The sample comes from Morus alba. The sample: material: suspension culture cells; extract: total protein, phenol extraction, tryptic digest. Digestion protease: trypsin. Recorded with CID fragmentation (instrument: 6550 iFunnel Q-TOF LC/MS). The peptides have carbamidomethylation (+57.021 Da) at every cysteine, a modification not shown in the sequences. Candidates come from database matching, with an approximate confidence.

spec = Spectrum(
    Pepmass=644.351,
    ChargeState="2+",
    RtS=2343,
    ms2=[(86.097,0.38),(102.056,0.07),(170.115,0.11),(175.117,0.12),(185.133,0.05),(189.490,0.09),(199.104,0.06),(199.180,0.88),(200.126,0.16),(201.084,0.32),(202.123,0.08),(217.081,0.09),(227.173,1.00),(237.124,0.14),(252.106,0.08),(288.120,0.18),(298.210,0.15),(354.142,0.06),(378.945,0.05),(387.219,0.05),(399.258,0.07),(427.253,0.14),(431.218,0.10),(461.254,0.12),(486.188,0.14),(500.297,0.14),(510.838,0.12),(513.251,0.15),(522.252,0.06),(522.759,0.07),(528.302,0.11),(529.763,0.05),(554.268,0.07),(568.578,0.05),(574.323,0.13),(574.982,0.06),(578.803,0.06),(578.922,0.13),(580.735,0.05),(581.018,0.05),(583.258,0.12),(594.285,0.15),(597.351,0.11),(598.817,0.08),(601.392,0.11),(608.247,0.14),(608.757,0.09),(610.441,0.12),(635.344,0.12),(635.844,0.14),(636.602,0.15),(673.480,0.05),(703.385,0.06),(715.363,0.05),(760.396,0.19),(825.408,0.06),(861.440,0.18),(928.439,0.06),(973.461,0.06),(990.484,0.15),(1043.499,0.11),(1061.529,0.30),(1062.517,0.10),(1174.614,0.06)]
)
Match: not identified
Observed mass: 1286.687 Da